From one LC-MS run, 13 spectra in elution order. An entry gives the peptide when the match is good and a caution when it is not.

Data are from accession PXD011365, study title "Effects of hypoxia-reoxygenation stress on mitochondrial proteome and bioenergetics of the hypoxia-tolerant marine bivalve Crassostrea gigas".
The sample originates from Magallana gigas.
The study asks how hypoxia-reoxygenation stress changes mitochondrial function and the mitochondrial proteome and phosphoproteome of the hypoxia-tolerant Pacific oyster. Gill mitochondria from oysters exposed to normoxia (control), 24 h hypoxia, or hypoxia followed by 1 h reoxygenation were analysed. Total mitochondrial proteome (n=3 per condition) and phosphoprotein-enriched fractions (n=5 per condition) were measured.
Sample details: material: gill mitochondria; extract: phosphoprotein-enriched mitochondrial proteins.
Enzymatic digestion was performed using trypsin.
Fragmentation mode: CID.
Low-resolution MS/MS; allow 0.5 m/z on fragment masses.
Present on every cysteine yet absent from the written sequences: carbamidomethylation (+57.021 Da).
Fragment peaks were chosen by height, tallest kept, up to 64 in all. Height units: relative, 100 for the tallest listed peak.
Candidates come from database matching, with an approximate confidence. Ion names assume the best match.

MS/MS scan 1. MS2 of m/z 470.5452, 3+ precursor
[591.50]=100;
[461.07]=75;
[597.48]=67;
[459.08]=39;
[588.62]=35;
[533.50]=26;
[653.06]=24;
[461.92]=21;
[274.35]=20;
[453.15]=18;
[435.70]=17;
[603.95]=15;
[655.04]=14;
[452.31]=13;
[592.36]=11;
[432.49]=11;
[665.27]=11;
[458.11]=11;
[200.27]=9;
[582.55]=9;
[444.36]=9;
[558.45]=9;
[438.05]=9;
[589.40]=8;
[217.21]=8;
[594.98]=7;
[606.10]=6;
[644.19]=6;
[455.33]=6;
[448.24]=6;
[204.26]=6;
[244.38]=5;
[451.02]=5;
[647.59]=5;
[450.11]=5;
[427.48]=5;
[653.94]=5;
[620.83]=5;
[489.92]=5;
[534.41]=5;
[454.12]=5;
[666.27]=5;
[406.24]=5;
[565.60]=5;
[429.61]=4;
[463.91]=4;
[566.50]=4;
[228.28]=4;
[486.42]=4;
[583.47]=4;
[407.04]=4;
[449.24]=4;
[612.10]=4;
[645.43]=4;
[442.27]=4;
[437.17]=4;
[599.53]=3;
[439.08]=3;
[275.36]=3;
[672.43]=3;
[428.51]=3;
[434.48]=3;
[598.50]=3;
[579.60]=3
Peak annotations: no assignments
Peptide candidates: no confident match
Neutral mass: 1408.614 Da

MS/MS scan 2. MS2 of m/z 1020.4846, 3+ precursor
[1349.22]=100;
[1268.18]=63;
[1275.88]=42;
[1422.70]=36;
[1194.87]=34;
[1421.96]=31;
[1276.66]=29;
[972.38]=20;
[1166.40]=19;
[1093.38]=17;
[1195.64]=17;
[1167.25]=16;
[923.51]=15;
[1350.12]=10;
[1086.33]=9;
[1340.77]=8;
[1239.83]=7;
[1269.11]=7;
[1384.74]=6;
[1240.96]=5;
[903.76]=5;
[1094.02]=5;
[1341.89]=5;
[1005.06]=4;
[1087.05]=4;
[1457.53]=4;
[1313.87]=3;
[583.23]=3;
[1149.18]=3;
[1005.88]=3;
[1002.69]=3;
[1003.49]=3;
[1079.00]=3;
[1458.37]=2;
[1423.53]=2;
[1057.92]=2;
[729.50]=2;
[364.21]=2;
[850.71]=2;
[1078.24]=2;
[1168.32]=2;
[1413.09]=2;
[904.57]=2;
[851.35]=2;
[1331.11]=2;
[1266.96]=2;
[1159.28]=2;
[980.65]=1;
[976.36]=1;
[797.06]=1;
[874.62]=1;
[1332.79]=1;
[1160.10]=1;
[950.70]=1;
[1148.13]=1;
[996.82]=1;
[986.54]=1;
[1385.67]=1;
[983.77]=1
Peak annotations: no assignments
Peptide candidates: no reliable match
Neutral mass: 3058.432 Da

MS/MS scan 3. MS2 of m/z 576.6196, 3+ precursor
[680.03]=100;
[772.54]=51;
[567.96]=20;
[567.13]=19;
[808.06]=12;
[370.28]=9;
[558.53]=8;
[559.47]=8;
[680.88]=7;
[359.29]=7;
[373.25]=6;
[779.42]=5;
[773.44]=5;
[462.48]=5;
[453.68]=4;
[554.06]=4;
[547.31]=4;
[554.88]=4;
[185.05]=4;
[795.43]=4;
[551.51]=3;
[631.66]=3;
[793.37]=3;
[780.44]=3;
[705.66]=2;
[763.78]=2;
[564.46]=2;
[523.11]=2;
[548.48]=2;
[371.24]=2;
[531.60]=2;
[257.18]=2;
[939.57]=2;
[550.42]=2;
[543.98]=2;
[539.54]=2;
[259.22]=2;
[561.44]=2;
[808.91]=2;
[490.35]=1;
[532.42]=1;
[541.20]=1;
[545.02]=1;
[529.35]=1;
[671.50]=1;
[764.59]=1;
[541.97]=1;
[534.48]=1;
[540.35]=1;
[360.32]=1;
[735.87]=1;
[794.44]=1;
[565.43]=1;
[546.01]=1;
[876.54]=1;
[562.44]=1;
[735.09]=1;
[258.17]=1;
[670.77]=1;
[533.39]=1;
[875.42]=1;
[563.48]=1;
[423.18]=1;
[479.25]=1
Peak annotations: y(12)^2 (680.03), y(14)^2 +GQ (772.54), y(15)^2 +A (808.06), b(2) +IA (185.05), b(4) +GQ (370.28), b(6) +PP (564.46), b(6)-NH3 (547.31), b(4) isotope (371.24), b(6)-NH3 isotope (548.48)
Peptide candidates:
1. IAGQPPEEDTSAKEQK [fairly confident]
Explained intensity: 52%
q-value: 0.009
Neutral mass: 1726.837 Da

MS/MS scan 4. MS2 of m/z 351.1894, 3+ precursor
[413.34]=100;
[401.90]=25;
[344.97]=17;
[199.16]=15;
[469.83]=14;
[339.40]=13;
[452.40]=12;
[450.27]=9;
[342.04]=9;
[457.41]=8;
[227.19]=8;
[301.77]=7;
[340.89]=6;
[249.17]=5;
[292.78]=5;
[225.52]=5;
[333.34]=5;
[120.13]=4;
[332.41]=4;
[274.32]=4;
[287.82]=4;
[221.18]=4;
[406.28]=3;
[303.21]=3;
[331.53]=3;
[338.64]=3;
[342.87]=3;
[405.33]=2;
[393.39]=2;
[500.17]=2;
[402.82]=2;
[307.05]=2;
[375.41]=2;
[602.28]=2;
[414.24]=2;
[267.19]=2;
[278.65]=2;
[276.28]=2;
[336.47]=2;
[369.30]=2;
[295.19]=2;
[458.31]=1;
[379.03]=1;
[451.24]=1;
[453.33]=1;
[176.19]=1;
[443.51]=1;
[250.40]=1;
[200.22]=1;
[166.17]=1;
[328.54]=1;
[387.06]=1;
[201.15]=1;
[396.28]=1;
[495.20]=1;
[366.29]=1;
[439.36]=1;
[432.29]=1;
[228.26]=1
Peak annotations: y(4)^2 (274.32), y(6)^2 +YD (413.34), y(7)^2 +I (469.83), b(2) +LI (227.19), a(2) (199.16)
Peptide candidates:
1. LIYDTDRR [tentative]
Neutral mass: 1050.546 Da

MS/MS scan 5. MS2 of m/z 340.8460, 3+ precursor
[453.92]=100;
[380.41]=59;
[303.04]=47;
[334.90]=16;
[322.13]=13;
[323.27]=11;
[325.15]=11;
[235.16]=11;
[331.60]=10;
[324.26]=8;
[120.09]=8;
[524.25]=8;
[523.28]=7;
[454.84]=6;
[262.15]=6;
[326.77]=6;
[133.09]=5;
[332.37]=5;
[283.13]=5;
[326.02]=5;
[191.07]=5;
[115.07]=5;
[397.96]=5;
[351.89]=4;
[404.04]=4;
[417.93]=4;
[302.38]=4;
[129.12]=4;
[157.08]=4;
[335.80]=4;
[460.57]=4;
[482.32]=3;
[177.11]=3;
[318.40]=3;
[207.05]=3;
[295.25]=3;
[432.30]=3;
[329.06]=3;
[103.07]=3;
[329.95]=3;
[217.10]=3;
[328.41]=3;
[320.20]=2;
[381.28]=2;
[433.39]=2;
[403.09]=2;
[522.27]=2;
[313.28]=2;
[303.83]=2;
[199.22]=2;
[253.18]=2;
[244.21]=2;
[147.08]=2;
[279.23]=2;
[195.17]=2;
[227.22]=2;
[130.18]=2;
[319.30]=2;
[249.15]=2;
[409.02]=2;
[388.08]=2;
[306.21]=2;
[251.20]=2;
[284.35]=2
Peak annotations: no assignments
Peptide candidates: unassigned
Neutral mass: 1019.516 Da

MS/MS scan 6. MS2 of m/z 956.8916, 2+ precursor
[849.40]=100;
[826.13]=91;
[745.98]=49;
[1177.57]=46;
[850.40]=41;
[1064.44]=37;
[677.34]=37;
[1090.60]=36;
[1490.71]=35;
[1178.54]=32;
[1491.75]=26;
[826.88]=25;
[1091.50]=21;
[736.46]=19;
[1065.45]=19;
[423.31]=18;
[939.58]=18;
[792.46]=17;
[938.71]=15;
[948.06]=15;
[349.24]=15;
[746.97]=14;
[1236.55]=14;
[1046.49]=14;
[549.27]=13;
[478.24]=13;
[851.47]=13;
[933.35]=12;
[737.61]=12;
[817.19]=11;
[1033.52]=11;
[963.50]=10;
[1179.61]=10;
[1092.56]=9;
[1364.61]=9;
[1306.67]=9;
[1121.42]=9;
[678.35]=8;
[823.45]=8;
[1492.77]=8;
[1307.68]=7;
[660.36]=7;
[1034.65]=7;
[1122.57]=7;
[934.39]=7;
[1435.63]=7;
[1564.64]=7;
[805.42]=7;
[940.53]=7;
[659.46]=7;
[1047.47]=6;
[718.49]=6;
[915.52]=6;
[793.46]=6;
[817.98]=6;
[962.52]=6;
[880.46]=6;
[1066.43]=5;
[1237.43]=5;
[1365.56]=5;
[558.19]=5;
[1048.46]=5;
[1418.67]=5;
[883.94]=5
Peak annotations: no assignments
Peptide candidates: no reliable match
Neutral mass: 1911.769 Da

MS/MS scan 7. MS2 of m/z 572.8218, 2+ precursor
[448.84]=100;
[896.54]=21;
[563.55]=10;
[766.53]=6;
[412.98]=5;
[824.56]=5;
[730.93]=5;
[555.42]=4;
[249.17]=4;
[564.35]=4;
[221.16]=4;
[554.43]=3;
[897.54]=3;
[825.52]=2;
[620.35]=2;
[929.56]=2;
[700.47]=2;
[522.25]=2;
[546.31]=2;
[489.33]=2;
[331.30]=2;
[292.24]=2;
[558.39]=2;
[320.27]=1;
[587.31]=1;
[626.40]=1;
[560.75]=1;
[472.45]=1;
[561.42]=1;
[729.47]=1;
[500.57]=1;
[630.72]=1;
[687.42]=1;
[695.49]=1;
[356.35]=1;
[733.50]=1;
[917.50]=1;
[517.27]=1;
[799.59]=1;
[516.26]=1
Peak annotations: y(9) (896.54), y(9)^2 (448.84), b(2) +TF (249.17), a(2) (221.16), precursor-H2O^2 (563.55), y(9) isotope (897.54)
Peptide candidates:
1. TFPVINPATGK [fairly confident]
Explained intensity: 67%
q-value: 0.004
Neutral mass: 1143.629 Da

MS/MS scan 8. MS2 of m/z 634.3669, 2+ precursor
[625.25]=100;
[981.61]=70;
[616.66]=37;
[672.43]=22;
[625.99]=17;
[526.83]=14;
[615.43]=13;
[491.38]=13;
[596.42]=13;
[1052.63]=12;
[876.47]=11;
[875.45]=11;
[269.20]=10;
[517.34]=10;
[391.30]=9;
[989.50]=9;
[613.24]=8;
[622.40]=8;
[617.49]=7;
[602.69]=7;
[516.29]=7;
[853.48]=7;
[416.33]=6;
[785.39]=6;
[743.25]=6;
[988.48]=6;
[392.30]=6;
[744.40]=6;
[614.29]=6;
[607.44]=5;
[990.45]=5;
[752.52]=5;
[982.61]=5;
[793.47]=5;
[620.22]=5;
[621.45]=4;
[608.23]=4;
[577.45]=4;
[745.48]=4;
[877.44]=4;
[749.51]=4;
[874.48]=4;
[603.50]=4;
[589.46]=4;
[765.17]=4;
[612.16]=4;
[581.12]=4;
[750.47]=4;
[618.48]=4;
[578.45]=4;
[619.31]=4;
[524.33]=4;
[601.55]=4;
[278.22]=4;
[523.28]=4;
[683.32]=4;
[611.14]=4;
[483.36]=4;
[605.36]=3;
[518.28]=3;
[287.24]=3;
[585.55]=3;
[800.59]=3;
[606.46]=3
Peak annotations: no assignments
Peptide candidates: unidentified
Neutral mass: 1266.719 Da

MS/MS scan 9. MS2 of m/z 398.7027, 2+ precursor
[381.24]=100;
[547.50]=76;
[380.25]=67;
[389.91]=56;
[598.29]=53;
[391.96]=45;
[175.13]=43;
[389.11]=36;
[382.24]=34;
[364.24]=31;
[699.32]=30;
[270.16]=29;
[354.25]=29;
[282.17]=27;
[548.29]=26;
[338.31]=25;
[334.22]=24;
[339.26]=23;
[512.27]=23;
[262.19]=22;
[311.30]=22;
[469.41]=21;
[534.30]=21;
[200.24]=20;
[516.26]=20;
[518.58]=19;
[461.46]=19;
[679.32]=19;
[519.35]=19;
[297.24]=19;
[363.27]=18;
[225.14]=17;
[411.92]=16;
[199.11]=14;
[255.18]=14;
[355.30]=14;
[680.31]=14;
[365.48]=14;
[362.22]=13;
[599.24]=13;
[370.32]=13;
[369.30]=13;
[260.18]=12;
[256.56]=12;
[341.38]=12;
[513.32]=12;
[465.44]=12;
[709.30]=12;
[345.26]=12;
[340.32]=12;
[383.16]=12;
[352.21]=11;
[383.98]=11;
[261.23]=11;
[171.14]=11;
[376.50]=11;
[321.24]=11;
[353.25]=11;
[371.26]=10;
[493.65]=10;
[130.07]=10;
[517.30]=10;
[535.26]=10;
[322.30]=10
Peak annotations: no assignments
Peptide candidates: no reliable match
Neutral mass: 795.391 Da

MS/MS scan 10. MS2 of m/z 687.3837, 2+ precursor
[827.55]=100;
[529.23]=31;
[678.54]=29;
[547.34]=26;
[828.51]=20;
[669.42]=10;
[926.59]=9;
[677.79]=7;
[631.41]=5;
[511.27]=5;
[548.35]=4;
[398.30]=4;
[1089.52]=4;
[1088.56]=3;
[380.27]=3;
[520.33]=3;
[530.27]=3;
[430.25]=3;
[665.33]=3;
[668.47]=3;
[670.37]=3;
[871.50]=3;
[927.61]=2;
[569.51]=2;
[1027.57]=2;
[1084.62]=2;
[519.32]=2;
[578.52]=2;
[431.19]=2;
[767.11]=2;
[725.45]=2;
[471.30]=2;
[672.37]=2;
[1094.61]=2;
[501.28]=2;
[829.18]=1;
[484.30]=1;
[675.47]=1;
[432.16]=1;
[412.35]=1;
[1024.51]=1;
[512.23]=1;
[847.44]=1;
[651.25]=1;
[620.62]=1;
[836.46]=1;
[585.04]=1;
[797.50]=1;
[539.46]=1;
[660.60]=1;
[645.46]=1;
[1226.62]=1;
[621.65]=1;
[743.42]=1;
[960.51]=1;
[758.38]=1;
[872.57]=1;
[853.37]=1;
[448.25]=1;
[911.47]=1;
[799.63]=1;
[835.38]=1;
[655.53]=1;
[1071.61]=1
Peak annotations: no assignments
Peptide candidates: no reliable match
Neutral mass: 1372.753 Da

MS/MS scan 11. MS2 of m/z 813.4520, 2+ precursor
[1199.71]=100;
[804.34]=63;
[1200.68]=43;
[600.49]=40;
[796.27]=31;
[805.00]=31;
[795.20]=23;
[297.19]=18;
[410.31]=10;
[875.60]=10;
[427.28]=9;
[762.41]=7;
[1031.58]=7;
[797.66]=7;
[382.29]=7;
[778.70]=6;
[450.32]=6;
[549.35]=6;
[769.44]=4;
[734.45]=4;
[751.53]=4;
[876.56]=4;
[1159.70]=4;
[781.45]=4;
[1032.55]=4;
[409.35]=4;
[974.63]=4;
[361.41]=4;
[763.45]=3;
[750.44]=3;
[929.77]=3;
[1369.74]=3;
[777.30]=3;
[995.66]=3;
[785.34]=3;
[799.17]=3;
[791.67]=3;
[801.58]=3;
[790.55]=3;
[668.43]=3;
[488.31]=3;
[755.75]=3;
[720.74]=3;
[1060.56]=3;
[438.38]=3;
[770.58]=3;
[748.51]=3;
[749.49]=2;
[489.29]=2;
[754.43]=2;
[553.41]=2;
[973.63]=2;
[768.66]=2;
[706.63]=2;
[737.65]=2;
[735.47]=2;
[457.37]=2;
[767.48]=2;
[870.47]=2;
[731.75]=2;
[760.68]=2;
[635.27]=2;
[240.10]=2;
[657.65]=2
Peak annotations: no assignments
Peptide candidates: not identified
Neutral mass: 1624.889 Da

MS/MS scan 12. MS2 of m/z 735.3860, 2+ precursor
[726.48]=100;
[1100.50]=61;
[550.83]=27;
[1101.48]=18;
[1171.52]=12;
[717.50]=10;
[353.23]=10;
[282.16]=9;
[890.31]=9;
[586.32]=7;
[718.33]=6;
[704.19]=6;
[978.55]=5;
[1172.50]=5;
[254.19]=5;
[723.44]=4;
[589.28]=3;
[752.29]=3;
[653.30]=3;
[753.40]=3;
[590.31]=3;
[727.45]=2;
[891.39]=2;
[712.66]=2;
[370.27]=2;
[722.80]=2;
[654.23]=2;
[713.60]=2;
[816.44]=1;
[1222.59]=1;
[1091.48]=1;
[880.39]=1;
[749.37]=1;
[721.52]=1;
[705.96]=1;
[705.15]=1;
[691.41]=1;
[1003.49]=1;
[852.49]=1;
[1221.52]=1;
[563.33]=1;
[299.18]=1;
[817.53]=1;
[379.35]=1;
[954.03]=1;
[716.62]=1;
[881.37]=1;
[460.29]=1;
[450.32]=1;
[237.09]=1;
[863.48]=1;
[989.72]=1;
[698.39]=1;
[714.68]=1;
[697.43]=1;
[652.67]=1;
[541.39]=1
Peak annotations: no assignments
Peptide candidates: unknown
Neutral mass: 1468.757 Da

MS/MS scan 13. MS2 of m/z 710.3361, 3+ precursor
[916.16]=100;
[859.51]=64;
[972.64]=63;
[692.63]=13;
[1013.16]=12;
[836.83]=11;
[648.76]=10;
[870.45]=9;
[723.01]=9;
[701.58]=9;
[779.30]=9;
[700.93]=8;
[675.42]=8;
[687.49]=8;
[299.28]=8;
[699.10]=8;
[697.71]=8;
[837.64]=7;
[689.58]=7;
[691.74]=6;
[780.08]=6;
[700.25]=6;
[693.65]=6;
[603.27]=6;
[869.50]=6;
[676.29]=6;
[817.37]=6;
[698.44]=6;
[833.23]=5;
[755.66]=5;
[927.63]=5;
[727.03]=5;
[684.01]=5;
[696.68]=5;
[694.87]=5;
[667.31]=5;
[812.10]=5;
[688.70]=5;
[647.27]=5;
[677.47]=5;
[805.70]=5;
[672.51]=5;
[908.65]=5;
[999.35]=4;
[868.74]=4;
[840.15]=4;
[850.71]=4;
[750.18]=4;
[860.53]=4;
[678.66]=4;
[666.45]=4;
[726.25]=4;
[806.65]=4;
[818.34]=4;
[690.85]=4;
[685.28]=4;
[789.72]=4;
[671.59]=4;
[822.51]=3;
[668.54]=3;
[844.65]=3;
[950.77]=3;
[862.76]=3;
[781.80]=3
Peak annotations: no assignments
Peptide candidates: none found
Neutral mass: 2127.986 Da